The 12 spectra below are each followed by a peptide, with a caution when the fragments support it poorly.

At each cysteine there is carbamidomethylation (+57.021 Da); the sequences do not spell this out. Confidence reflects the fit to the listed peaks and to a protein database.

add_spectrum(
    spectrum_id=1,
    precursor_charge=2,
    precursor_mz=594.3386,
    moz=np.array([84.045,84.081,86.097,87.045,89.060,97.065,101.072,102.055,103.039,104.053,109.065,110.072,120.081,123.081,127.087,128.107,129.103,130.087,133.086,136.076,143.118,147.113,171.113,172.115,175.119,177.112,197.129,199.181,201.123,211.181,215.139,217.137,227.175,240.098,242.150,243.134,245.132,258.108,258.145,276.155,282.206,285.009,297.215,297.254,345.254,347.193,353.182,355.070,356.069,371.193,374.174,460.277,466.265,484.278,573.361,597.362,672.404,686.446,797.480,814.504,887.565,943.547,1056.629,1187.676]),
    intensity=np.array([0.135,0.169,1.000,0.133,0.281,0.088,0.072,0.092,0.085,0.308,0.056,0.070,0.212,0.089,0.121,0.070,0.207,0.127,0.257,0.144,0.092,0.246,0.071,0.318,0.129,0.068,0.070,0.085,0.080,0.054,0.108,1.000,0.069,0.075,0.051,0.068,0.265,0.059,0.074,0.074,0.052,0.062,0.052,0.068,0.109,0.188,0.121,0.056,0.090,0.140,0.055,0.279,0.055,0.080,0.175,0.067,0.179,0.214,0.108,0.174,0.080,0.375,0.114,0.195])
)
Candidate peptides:
1) MLEQLLLAEK (confidence 99%)
Fragment ions: y1 147.113 | y2 276.155 | y3 347.193 | y4 460.277 | y5 573.361 | y6 686.446 | y7 814.504 | y8 943.547 | y9 1056.629 | b2 245.132 | b3 374.174 | y1-H2O 129.103 | y1-NH3 130.087 | y2-H2O 258.145 | y7-NH3 797.480 | a2 217.137 | precursor 1187.676 | internal LL-CO 199.181 | internal LE-CO 215.139 | internal LL 227.175 | internal EQ-H2O 240.098 | internal QL 242.150 | internal LE 243.134 | internal EQ 258.108 | internal LEQ-H2O 353.182 | internal LEQ 371.193 | internal LEQL 484.278 | imm(E-H2O) 84.045 | imm(K-NH3) 84.081 | imm(L/I) 86.097 | imm(Q) 101.072 | imm(E) 102.055 | imm(M) 104.053

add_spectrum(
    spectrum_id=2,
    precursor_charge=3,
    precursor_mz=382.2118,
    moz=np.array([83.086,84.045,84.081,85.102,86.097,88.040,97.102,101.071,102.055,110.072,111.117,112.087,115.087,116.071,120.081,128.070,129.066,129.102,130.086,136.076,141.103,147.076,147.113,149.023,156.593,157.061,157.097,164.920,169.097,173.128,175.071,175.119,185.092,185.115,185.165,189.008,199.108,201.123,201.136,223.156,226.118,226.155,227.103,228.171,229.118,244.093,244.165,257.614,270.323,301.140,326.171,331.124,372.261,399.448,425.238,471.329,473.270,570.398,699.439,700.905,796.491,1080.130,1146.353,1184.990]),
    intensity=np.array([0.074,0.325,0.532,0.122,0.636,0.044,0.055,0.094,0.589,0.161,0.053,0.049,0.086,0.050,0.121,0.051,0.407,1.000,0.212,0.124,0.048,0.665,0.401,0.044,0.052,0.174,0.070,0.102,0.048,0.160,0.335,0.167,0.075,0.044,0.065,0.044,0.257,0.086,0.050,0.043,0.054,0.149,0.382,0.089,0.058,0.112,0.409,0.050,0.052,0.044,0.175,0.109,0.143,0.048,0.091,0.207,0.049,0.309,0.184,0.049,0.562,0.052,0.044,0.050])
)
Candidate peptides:
1) SSSSPEVVKPK (confidence 99%)
Fragment ions: y1 147.113 | y2 244.165 | y3 372.261 | y4 471.329 | y5 570.398 | y6 699.439 | y7 796.491 | b2 175.071 | y1-H2O 129.102 | y1-NH3 130.086 | y2-H2O 226.155 | b2-H2O 157.061 | b3-H2O 244.093 | b4-H2O 331.124 | a2 147.076 | internal PEV 326.171 | internal PEVV 425.238 | imm(E-H2O) 84.045 | imm(K-NH3) 84.081 | imm(E) 102.055

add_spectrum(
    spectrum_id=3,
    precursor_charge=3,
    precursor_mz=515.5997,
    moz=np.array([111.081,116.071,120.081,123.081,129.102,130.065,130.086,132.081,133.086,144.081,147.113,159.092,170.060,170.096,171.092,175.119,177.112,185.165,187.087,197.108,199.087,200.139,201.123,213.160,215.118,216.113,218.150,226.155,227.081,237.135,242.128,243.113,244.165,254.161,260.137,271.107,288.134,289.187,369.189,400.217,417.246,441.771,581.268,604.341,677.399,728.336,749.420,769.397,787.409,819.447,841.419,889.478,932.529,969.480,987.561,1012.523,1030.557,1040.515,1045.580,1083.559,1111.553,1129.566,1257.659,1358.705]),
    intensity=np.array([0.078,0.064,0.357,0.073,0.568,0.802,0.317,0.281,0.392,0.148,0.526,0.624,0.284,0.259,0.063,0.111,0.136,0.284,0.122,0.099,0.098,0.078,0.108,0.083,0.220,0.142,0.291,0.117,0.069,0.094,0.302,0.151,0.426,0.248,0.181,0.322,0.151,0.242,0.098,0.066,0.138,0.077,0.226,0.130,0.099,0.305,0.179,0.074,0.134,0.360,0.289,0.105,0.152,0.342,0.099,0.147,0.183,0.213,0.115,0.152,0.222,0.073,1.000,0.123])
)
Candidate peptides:
1) WTPDRPDFLQAAK (confidence 50%)
2) WTPDRPDFIQAAK (confidence 50%)
The sequence fits with Ile and with Leu.
Fragment ions for the leading candidate: y1 147.113 | y2 218.150 | y3 289.187 | y4 417.246 | y6 677.399 | y8 889.478 | y9 1045.580 | y11 1257.659 | y12 1358.705 | b2 288.134 | y1-H2O 129.102 | y1-NH3 130.086 | y2-H2O 200.139 | y2-NH3 201.123 | y4-NH3 400.217 | a2 260.137 | internal PDR 369.189 | internal PDRPD 581.268 | internal PDRPDF 728.336 | imm(F) 120.081 | imm(W) 159.092

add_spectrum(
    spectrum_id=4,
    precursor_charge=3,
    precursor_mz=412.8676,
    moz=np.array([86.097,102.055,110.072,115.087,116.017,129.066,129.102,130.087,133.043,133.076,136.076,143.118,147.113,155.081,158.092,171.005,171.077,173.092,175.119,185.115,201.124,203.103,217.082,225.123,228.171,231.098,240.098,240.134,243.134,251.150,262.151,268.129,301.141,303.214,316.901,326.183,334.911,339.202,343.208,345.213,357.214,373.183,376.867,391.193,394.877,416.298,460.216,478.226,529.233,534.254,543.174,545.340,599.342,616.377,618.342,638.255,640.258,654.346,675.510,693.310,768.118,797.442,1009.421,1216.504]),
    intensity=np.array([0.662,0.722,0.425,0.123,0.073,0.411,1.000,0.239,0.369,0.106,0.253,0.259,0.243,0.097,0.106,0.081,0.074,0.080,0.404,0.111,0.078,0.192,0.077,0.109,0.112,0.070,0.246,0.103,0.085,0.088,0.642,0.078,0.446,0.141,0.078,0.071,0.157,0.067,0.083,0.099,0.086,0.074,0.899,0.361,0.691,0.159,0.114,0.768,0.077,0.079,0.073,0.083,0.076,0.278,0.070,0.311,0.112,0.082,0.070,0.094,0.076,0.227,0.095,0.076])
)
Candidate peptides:
1) VKELECSESR (confidence 99%)
Fragment ions: y1 175.119 | y2 262.151 | y3 391.193 | y4 478.226 | y5 638.255 | y8 1009.421 | b2 228.171 | b3 357.214 | b5 599.342 | y1-NH3 158.092 | y3-H2O 373.183 | y4-H2O 460.216 | b3-H2O 339.202 | imm(L/I) 86.097 | imm(E) 102.055 | imm(C(cam)) 133.043

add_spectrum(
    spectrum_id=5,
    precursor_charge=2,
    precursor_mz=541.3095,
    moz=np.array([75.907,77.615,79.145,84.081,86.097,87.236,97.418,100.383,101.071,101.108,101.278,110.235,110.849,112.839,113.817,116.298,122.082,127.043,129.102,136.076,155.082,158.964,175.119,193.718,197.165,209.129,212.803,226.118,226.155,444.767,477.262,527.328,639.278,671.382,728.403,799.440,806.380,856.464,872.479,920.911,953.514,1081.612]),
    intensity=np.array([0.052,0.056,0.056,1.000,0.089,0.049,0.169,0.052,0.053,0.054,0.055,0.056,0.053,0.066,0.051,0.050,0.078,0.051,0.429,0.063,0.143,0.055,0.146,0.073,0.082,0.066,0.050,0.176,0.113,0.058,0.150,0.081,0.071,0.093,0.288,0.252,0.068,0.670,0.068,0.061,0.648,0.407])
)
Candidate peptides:
1) KPGAGGSPALAR (confidence 99%)
Fragment ions: y1 175.119 | y5 527.328 | y7 671.382 | y8 728.403 | y9 799.440 | y10 856.464 | y11 953.514 | y11++ 477.262 | b2 226.155 | b2-NH3 209.129 | b6-NH3++ 226.118 | a1 101.108 | precursor 1081.612 | internal PG 155.082 | imm(K-NH3) 84.081 | imm(L/I) 86.097

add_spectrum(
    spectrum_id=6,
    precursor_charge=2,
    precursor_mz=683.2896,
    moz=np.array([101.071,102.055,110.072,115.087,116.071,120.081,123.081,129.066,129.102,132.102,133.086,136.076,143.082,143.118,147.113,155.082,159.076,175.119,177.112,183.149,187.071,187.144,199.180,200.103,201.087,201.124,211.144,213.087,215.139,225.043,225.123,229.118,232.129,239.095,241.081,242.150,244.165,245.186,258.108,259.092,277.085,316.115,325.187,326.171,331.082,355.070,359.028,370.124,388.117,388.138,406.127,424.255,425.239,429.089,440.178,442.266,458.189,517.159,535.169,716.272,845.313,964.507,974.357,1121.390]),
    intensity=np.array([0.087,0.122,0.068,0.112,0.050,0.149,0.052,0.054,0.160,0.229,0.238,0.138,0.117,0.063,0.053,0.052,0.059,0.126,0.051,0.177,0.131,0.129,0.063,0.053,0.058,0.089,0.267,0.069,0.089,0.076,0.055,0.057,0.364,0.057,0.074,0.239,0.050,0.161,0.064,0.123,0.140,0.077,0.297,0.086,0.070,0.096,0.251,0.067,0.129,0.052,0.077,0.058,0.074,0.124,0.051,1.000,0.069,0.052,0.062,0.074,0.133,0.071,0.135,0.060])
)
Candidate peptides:
1) AAGEEEEEEM(ox)LI (confidence 99%)
Fragment ions: y1 132.102 | y2 245.186 | b2 143.082 | b3 200.103 | b5 458.189 | b7 716.272 | b8 845.313 | b9 974.357 | b10 1121.390 | b5-H2O 440.178 | a2 115.087 | imm(E) 102.055

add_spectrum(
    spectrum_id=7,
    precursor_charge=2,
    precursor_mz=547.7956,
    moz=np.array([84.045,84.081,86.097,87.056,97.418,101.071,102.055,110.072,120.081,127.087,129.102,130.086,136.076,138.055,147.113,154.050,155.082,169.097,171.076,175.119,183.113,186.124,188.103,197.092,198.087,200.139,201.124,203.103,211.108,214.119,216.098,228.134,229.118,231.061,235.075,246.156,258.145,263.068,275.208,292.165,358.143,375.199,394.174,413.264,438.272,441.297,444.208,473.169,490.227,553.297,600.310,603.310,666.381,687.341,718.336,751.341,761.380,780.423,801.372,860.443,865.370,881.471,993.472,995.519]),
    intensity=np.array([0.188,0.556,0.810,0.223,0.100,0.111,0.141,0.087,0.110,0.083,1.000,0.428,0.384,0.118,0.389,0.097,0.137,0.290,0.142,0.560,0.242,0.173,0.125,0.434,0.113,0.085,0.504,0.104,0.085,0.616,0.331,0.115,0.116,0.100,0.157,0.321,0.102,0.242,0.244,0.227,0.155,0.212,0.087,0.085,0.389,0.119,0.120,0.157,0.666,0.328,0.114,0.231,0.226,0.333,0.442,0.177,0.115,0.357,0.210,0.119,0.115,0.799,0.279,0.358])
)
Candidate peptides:
1) VNTNLDYKK (confidence 99%)
Fragment ions: y1 147.113 | y2 275.208 | y3 438.272 | y4 553.297 | y5 666.381 | y6 780.423 | y7 881.471 | y8 995.519 | b2 214.119 | y1-H2O 129.102 | y1-NH3 130.086 | b2-NH3 197.092 | a2 186.124 | internal TNLD 444.208 | imm(K-NH3) 84.081 | imm(L/I) 86.097 | imm(N) 87.056 | imm(Y) 136.076

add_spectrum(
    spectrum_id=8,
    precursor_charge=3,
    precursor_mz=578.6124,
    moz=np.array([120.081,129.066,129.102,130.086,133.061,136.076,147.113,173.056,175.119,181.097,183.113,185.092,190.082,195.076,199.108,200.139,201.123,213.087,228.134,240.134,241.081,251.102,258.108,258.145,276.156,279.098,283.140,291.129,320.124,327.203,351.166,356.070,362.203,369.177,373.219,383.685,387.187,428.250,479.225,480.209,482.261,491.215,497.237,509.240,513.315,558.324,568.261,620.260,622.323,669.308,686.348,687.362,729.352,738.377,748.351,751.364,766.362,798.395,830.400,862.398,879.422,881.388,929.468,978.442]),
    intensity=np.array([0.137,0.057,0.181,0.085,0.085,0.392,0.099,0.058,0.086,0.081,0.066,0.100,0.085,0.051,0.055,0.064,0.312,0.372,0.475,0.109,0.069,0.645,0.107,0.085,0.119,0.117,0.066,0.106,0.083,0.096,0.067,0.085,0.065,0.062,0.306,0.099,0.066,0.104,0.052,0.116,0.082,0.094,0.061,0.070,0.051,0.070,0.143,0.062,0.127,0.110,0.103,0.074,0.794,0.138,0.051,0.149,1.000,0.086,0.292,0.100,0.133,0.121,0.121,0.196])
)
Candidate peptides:
1) QKEIQEPDPTYEEK (confidence 99%)
Fragment ions: y1 147.113 | y2 276.156 | y4 568.261 | y5 669.308 | y6 766.362 | y6++ 383.685 | y7 881.388 | y8 978.442 | y1-H2O 129.102 | y1-NH3 130.086 | y2-H2O 258.145 | y3-H2O 387.187 | y6-H2O 748.351 | b2-NH3 240.134 | b2-H2O++ 120.081 | b3-NH3 369.177 | b3-NH3++ 185.092 | b4-NH3 482.261 | b6-H2O 738.377 | internal PTYE 491.215 | internal PTYEE 620.260 | imm(Y) 136.076

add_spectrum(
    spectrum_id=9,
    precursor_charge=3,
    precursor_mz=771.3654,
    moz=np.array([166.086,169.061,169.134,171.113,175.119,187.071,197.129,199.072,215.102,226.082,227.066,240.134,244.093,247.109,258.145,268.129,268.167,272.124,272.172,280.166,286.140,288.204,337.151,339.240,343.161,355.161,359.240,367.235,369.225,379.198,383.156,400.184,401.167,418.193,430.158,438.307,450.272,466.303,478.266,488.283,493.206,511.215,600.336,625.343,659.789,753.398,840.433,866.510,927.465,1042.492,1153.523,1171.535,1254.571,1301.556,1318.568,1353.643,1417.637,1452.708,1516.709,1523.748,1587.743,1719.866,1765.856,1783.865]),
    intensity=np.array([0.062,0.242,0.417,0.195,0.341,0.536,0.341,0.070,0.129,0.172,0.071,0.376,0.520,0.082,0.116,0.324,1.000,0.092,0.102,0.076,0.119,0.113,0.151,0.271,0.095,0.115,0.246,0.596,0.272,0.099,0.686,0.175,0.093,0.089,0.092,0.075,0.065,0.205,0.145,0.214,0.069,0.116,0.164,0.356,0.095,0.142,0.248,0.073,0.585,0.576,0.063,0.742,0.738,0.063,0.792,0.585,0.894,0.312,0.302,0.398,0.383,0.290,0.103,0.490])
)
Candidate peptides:
1) EGVDQPVAVVM(ox)EDSSQHEALR (confidence 99%)
Fragment ions: y1 175.119 | y2 288.204 | y3 359.240 | y4 488.283 | y5 625.343 | y6 753.398 | y7 840.433 | y8 927.465 | y9 1042.492 | y10 1171.535 | y11 1318.568 | y11++ 659.789 | y12 1417.637 | y13 1516.709 | y14 1587.743 | y16 1783.865 | b2 187.071 | b3 286.140 | b4 401.167 | y10-H2O 1153.523 | y11-CH4SO 1254.571 | y12-CH4SO 1353.643 | y13-CH4SO 1452.708 | y14-CH4SO 1523.748 | y16-CH4SO 1719.866 | y16-H2O 1765.856 | b2-H2O 169.061 | b3-H2O 268.129 | b4-H2O 383.156 | b5-H2O 511.215 | a3 258.145 | internal PV-CO 169.134 | internal VA 171.113 | internal PV 197.129 | internal VD 215.102 | internal DQ 244.093 | internal PVA 268.167 | internal GVD 272.124 | internal VDQ 343.161 | internal PVAV 367.235 | internal GVDQ 400.184 | internal PVAVV 466.303

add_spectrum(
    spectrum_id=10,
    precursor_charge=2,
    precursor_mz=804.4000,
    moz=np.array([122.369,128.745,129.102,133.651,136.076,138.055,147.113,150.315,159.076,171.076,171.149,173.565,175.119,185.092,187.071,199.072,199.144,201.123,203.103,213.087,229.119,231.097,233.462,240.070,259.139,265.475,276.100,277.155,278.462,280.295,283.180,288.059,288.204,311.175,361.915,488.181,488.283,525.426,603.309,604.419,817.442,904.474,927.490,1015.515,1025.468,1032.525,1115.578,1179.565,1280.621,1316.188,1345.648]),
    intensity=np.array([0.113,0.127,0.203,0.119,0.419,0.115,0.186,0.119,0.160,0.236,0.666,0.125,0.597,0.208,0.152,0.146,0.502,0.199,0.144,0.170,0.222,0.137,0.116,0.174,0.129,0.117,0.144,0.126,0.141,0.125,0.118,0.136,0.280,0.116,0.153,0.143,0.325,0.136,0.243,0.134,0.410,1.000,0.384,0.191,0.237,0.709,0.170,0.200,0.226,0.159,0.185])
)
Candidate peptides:
1) VVETM(ox)QSTLDAEIR (confidence 99%)
Fragment ions: y1 175.119 | y2 288.204 | y4 488.283 | y5 603.309 | y7 817.442 | y8 904.474 | y9 1032.525 | y10 1179.565 | y11 1280.621 | b2 199.144 | y9-NH3 1015.515 | a2 171.149 | internal DA-CO 159.076 | internal DA 187.071 | internal VE-CO 201.123 | internal ET-CO 203.103 | internal ET-H2O 213.087 | internal VE 229.119 | internal ET 231.097 | internal M(ox)Q 276.100

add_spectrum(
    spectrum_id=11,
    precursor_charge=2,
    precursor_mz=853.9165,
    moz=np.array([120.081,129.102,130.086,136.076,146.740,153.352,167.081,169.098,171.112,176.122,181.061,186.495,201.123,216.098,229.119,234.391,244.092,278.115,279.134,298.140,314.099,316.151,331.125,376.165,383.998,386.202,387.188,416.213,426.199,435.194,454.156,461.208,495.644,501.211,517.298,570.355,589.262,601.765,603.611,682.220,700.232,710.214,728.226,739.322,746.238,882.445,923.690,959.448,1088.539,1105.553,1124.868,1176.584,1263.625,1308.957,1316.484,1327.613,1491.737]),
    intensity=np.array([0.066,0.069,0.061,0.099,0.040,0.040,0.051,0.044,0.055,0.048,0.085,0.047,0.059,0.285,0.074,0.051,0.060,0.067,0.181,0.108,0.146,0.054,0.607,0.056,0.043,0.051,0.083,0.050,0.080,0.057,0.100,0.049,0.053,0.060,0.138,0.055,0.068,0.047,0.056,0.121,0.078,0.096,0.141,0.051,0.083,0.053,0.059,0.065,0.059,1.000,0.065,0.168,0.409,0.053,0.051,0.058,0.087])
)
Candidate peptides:
1) SQDLSAPAEQYLQEK (confidence 90%)
Fragment ions: y4 517.298 | y9 1105.553 | y10 1176.584 | y11 1263.625 | y13 1491.737 | b2 216.098 | b3 331.125 | y1-H2O 129.102 | y1-NH3 130.086 | y3-H2O 386.202 | y3-NH3 387.188 | b3-NH3 314.099 | b4-H2O 426.199 | internal AP 169.098 | internal LS 201.123 | internal DL 229.119 | internal QD 244.092 | internal PAE 298.140 | internal DLS 316.151 | internal PAEQY 589.262 | imm(Y) 136.076

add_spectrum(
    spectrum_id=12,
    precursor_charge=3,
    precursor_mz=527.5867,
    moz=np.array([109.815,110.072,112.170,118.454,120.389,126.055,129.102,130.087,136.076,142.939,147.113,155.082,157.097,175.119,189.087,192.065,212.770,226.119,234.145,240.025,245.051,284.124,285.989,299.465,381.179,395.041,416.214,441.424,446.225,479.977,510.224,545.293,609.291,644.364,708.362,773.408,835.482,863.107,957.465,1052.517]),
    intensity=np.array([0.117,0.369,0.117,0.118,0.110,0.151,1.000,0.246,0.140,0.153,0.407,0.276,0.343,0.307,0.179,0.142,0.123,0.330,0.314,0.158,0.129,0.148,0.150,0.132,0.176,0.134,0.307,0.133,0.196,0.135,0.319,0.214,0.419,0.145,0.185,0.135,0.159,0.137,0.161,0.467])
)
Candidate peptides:
1) VGSENKEEVVEM(ox)SK (confidence 99%)
Fragment ions: y1 147.113 | y2 234.145 | y3 381.179 | y4 510.224 | y5 609.291 | y6 708.362 | b2 157.097 | y1-NH3 130.087 | y4-CH4SO 446.225 | y5-CH4SO 545.293 | y6-CH4SO 644.364 | y7-CH4SO 773.408 | b3-H2O 226.119 | a2 129.102

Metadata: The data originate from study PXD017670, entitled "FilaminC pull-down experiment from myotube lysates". Species in the dataset: Homo sapiens and Mus musculus. Digestion protease: trypsin. Spectra were acquired on Q Exactive. The software merged each recognised isotope cluster into one peak at charge 1.